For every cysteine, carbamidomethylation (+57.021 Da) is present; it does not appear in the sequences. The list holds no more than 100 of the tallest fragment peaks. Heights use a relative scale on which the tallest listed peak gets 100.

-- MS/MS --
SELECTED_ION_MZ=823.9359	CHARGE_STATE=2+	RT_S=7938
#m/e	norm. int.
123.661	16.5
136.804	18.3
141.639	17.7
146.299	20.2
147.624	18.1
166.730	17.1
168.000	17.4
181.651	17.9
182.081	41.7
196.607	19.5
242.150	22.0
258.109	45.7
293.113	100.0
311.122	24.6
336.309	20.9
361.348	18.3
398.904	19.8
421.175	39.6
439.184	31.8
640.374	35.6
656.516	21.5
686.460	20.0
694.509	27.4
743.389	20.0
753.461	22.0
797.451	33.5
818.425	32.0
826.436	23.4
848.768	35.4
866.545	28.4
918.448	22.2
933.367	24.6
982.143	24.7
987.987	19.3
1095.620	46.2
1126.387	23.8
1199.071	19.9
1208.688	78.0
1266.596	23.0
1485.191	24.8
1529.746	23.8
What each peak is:
y1 +Y 182.081
y2 +E 311.122
y3 +Q 439.184
b2 +LQ 242.150
b5 +GIK[+100.0160] 640.374
b6 +L 753.461
b7 +L 866.545
b9 +DN 1095.620
b10 +I 1208.688
y2-H2O 293.113
y3-H2O 421.175
QE internal 258.109
What it could be:
1) LQGIK[+100.0160]LLDNIQEY 90%
Calculated mass: 1645.8563 Da
Precursor mass error: +0.6 ppm
Share of listed intensity explained: 45%
Cleavages seen: 8 of 12
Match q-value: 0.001
Species: Saccharomyces cerevisiae
Precursor neutral mass: 1645.857 Da
Cleavage: one end was not made by the enzyme

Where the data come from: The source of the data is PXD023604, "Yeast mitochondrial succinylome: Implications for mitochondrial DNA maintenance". Sample: Saccharomyces cerevisiae. enzyme=trypsin. The fragmentation method was HCD, and the measurements were made on LTQ Orbitrap Elite.